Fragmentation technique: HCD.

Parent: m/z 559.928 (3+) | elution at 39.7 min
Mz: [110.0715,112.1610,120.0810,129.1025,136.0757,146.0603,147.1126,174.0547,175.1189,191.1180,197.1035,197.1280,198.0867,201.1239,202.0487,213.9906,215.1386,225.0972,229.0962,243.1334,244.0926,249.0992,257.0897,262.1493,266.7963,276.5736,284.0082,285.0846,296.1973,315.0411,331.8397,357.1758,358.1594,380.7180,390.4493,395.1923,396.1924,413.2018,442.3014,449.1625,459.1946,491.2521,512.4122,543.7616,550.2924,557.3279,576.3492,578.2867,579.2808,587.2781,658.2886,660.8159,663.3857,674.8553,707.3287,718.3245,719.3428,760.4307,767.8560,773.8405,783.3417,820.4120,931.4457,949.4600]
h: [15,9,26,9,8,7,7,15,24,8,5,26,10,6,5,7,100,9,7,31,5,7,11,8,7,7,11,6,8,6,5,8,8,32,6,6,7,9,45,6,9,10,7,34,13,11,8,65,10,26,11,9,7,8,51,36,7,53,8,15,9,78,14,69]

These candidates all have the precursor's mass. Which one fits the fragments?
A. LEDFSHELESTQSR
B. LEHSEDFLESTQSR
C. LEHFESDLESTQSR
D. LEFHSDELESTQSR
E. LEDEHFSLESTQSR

A
The matched b and y ions number 13 for A, 8 for B, 8 for C, 9 for D and 10 for E.

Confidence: 0.99
Ions assigned: H immonium (110.0715) | F immonium (120.0810) | y1 (175.1189) | int(SH-CO) (197.1035) | a2 (215.1386) | int(SH) (225.0972) | b2 (243.1334) | y2 (262.1493) | b3 (358.1594) | y4 (491.2521) | y9^2 (543.7616) | y5 (578.2867) | y10^2 (587.2781) | y11^2 (660.8159) | y6 (707.3287) | y12^2 (718.3245) | y13-H2O^2 (773.8405) | y7 (820.4120) | y8-H2O (931.4457) | y8 (949.4600)